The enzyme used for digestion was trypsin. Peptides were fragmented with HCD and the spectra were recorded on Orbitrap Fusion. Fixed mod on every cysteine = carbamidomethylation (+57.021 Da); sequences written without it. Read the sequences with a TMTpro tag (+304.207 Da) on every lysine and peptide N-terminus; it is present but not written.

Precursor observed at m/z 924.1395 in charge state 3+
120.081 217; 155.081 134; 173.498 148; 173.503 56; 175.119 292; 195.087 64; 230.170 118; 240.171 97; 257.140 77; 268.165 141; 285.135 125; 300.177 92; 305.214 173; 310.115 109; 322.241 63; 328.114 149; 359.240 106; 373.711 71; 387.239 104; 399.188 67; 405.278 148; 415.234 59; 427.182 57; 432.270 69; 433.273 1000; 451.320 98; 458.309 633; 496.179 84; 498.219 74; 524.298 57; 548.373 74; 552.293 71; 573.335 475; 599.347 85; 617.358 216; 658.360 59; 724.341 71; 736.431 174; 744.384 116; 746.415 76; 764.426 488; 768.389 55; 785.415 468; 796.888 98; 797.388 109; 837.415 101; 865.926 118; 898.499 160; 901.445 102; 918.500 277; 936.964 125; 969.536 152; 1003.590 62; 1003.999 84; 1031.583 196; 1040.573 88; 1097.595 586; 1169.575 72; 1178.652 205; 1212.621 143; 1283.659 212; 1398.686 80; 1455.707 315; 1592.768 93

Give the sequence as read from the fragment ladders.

Neutral precursor mass: 2769.397 Da, from m/z 924.1395 at charge 3+.

y ladder as read from the C-terminus, with water plus a proton (19.018) as the base:
y1 175.119: +156.101 = R
y3 359.240: +184.121 = possibly A + L/I
y4 458.309: +99.069 = V
y5 573.335: +115.026 = D
y7 785.415: +212.080 = possibly D + P
y8 898.499: +113.084 = L/I
y9 969.536: +71.037 = A
y10 1040.573: +71.037 = A
y11 1097.595: +57.022 = G
y12 1212.621: +115.026 = D
y13 1283.659: +71.038 = A
y14 1398.686: +115.027 = D
y15 1455.707: +57.021 = G
y16 1592.768: +137.061 = H
Between the last y ion and the whole peptide (MH+): 1177.64 = an open gap

b ladder, read from the N-terminal end, beginning with a proton (1.007):
b1 433.273: +432.266 = Q with the terminal +304.21
b3 617.358: +184.085 = possibly P + S
b4 764.426: +147.068 = F
b6 918.500: +154.074 = possibly G + P
b7 1031.583: +113.083 = L/I
b8 1178.652: +147.069 = F

These singly charged ions give only part of the sequence: Q{184.085}F{154.074}LFHGDADGAAL{212.080}DV{184.121}R. Leu and Ile weigh the same, so both are written L.

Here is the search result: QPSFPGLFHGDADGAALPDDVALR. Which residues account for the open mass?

Gap 184.085 -> PS (184.085)
Gap 154.074 -> PG (154.074)
Gap 212.080 -> PD (212.080)
Gap 184.121 -> AL (184.121)
Total: 2769.405 Da calculated, 2769.397 Da from the precursor.

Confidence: high, 99%
Peak identities: 175.12 = y1, 359.24 = y3, 458.31 = y4, 573.34 = y5, 785.42 = y7, 898.50 = y8, 969.54 = y9, 1040.57 = y10, 1097.60 = y11, 1212.62 = y12, 1283.66 = y13, 1398.69 = y14, 1455.71 = y15, 1592.77 = y16, 796.89 = y16(2+), 1004.00 = y20(2+), 1169.58 = y23(2+), 433.27 = b1, 617.36 = b3, 764.43 = b4, 918.50 = b6, 1031.58 = b7, 1178.65 = b8, 658.36 = b9(2+), 744.38 = b11(2+), 837.42 = b13(2+), 865.93 = b14(2+), 901.45 = b15(2+), 936.96 = b16(2+), 768.39 = y7-17, 599.35 = b3-18, 746.42 = b4-18, 405.28 = a1, 736.43 = a4, 1003.59 = a7, 155.08 = int. PG, 195.09 = int. HG, 257.14 = int. FH-28, 268.17 = int. PGL, 285.14 = int. FH, 310.12 = int. HGD, 328.11 = int. PDD, 415.23 = int. FPGL, 427.18 = int. PDDV, 498.22 = int. PDDVA, 552.29 = int. PGLFH, 120.08 = imm F, 305.21 = whole tag, 797.39 = y16(2+) iso1